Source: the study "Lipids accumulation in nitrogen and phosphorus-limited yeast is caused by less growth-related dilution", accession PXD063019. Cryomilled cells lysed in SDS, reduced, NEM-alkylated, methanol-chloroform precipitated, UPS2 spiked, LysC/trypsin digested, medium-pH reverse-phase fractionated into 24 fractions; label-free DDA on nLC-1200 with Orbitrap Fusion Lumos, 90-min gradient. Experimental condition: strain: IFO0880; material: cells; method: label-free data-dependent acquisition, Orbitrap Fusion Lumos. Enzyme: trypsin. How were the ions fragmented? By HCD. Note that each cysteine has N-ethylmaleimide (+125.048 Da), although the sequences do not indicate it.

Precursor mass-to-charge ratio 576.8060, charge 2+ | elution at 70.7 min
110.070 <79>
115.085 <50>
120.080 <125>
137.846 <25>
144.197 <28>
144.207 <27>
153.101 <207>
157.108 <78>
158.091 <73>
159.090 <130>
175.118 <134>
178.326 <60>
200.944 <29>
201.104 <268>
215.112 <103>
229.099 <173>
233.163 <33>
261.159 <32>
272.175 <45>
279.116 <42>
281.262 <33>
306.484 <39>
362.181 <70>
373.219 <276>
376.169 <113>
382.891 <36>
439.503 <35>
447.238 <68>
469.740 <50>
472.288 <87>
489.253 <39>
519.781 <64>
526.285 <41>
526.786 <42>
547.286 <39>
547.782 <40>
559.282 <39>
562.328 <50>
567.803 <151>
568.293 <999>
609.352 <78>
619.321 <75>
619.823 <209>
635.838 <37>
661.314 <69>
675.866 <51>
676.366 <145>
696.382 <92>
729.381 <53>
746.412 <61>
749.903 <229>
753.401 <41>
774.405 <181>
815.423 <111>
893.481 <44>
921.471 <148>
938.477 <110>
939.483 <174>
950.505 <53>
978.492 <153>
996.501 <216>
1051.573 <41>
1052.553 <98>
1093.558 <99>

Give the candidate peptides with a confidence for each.
RGWGFGLFGR
ID confidence: 99%

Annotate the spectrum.
120.080 → imm. F
157.108 → y1-18
158.091 → y1-17
159.090 → imm. W
175.118 → y1
215.112 → y2-17
233.163 → int(LF-28)
261.159 → int(LF)
362.181 → y3-17
567.803 → prec-18^2
568.293 → prec-17^2
661.314 → b6
696.382 → y6
746.412 → a7
753.401 → y7
774.405 → b7
893.481 → a8
921.471 → b8
939.483 → y8
978.492 → b9
996.501 → y9

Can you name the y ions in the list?
y1, y6, y7, y8 and y9.

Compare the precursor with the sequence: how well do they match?
The computed m/z is 576.8067; the error is therefore -1.2 ppm.